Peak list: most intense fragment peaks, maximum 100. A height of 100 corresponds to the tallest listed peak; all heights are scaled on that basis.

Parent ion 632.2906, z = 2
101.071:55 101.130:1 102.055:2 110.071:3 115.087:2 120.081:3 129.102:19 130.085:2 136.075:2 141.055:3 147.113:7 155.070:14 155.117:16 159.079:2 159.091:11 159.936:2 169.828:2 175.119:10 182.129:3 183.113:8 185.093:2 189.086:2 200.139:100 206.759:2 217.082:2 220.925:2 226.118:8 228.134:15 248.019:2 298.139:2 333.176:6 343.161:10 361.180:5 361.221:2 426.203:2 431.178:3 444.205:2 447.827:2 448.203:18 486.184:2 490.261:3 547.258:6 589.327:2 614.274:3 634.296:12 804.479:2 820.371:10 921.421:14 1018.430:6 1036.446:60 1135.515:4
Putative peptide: (+57.02)-AVDTWSWGER
Chance of being right: 80%
Next best: another sequence or form (20%)
Fragment assignments: 175.119 (y1), 361.180 (y3), 547.258 (y4), 634.296 (y5), 820.371 (y6), 921.421 (y7), 1036.446 (y8), 1135.515 (y9), 228.134 (b2), 343.161 (b3), 444.205 (b4), 1018.430 (y8-H2O), 426.203 (b4-H2O), 101.071 (a1), 200.139 (a2), 189.086 (int. DT-CO), 217.082 (int. DT), 102.055 (imm(E)), 159.091 (imm(W))

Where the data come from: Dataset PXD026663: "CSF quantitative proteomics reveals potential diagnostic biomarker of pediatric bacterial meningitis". Derived from Homo sapiens. Digestion: trypsin. The data come from Q Exactive. The software merged each recognised isotope cluster into one peak at charge 1.